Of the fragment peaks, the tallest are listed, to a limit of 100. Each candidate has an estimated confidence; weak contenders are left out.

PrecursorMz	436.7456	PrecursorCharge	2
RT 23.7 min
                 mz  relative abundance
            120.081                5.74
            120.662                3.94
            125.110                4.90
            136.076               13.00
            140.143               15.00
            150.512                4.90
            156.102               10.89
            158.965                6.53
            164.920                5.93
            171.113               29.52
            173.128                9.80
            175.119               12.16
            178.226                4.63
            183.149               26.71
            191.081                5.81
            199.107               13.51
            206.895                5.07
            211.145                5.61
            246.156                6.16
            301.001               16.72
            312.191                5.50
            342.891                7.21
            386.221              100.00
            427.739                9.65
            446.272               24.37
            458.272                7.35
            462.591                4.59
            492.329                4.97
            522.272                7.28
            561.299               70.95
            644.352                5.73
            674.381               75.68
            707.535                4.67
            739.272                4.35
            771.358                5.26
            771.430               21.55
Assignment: TPLDK(lac)AR [0.90]
Modified residues: lactylation on K5
Elemental formula: C37H65N11O13
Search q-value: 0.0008
Neutral mass: 871.477 Da
Identified fragments: 175.119 [y1], 246.156 [y2], 446.272 [y3], 561.299 [y4], 674.381 [y5], 771.430 [y6], 386.221 [y6^2], 199.107 [b2], 312.191 [b3], 171.113 [a2], 427.739 [precursor-18^2], 183.149 [int. PL-28], 211.145 [int. PL]

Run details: Species of origin: Frankliniella sp. BIOUG14947-G11. Sample conditions: material: whole insect; extract: anti-lactyllysine immunoaffinity enrichment. The sample was digested using trypsin. Fragmentation: HCD; instrument: Q Exactive HF.